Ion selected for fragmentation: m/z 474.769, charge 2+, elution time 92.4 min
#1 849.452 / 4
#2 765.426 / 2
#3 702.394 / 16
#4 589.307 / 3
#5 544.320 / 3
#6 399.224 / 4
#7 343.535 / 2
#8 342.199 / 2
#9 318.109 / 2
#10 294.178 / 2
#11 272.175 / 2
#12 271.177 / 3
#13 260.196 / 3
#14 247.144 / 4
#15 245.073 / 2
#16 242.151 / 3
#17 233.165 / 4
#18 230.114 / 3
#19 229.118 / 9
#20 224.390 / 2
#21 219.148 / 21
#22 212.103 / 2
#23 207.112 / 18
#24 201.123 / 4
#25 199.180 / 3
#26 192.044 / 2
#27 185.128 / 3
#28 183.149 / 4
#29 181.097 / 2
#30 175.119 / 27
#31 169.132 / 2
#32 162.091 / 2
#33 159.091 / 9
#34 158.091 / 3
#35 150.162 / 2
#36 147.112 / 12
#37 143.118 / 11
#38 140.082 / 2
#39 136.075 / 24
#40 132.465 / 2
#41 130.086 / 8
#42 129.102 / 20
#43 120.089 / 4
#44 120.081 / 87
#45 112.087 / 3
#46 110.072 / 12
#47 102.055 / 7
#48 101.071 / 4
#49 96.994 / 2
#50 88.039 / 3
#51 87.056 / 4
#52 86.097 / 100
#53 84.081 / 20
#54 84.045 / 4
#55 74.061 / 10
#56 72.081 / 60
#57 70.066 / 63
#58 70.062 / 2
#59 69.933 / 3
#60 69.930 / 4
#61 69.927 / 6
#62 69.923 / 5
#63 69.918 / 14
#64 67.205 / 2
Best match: VFLDWLR
Confidence in the match: 0.90
Also possible: -
Mods: none; Calculated mass: 947.5229 Da; Share of listed intensity explained: 52%; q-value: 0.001; Protein's organism: Homo sapiens
Peak assignments: 72.081 imm(V) | 86.097 imm(L/I) | 88.039 imm(D) | 112.087 imm(R-NH3) | 120.081 imm(F) | 158.091 y(1)-NH3 | 159.091 imm(W) | 175.119 y(1) | 201.123 internal-LD-CO | 219.148 a(2) | 229.118 internal-LD | 247.144 b(2) | 271.177 y(2)-NH3 | 589.307 y(4) | 702.394 y(5) | 849.452 y(6)

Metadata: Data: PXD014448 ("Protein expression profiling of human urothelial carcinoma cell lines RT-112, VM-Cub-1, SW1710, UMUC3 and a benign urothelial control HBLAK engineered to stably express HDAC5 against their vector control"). Sample species: Homo sapiens. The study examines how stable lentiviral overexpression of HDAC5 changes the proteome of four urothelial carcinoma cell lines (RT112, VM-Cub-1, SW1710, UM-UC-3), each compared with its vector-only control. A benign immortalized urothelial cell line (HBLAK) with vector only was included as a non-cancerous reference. Experimental condition: strain: UM-UC-3; material: cultured cells; genotype: HDAC5 overexpression (lentiviral); health: urothelial carcinoma; medium: DMEM GlutaMAX with 10% fetal calf serum. The peptides result from digestion with trypsin. Instrument: Q Exactive; fragmentation: HCD.